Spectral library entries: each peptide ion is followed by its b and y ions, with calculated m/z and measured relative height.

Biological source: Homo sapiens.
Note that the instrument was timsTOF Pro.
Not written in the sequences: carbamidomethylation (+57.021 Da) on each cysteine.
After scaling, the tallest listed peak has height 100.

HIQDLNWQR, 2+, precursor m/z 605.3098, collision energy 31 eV
mz 379.209 | relInt 13 | ion b3
mz 489.257 | relInt 70 | ion y3
mz 494.236 | relInt 60 | ion b4
mz 603.300 | relInt 10 | ion y4
mz 716.384 | relInt 48 | ion y5
mz 721.363 | relInt 10 | ion b6
mz 831.411 | relInt 64 | ion y6
mz 907.442 | relInt 44 | ion b7
mz 959.469 | relInt 100 | ion y7
mz 1072.553 | relInt 45 | ion y8

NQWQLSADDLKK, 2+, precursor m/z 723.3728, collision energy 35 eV
mz 243.109 | relInt 36 | ion b2
mz 275.208 | relInt 100 | ion y2
mz 388.292 | relInt 21 | ion y3
mz 429.188 | relInt 16 | ion b3
mz 503.319 | relInt 14 | ion y4
mz 557.247 | relInt 19 | ion b4
mz 689.383 | relInt 38 | ion y6
mz 776.415 | relInt 51 | ion y7
mz 889.499 | relInt 55 | ion y8
mz 1017.557 | relInt 44 | ion y9
mz 1203.637 | relInt 34 | ion y10

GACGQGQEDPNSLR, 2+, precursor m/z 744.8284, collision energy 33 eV
mz 288.203 | relInt 39 | ion y2
mz 289.096 | relInt 57 | ion b3
mz 346.118 | relInt 61 | ion b4
mz 375.235 | relInt 26 | ion y3
mz 474.177 | relInt 48 | ion b5
mz 531.198 | relInt 64 | ion b6
mz 586.331 | relInt 100 | ion y5
mz 659.257 | relInt 48 | ion b7
mz 701.358 | relInt 65 | ion y6
mz 830.400 | relInt 24 | ion y7
mz 903.326 | relInt 70 | ion b9
mz 958.459 | relInt 22 | ion y8
mz 1015.480 | relInt 29 | ion y9
mz 1143.539 | relInt 30 | ion y10
mz 1200.560 | relInt 43 | ion y11
mz 1201.454 | relInt 20 | ion b12

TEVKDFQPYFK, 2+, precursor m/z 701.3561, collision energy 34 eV
mz 231.098 | relInt 26 | ion b2
mz 294.181 | relInt 100 | ion y2
mz 330.166 | relInt 38 | ion b3
mz 457.245 | relInt 45 | ion y3
mz 458.261 | relInt 15 | ion b4
mz 554.297 | relInt 69 | ion y4
mz 573.288 | relInt 31 | ion b5
mz 682.356 | relInt 30 | ion y5
mz 720.356 | relInt 7 | ion b6
mz 848.415 | relInt 44 | ion b7
mz 944.451 | relInt 37 | ion y7
mz 945.468 | relInt 17 | ion b8
mz 1072.546 | relInt 31 | ion y8
mz 1108.531 | relInt 45 | ion b9
mz 1171.615 | relInt 52 | ion y9
mz 1255.599 | relInt 41 | ion b10

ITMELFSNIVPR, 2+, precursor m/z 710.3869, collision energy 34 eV
mz 215.139 | relInt 6 | ion b2
mz 272.172 | relInt 36 | ion y2
mz 346.180 | relInt 26 | ion b3
mz 371.240 | relInt 34 | ion y3
mz 475.222 | relInt 39 | ion b4
mz 484.324 | relInt 18 | ion y4
mz 588.306 | relInt 17 | ion b5
mz 598.367 | relInt 29 | ion y5
mz 685.399 | relInt 100 | ion y6
mz 832.468 | relInt 96 | ion y7
mz 936.450 | relInt 41 | ion b8
mz 945.552 | relInt 34 | ion y8
mz 1049.534 | relInt 28 | ion b9
mz 1074.594 | relInt 25 | ion y9
mz 1148.602 | relInt 30 | ion b10
mz 1205.635 | relInt 24 | ion y10
mz 1306.682 | relInt 22 | ion y11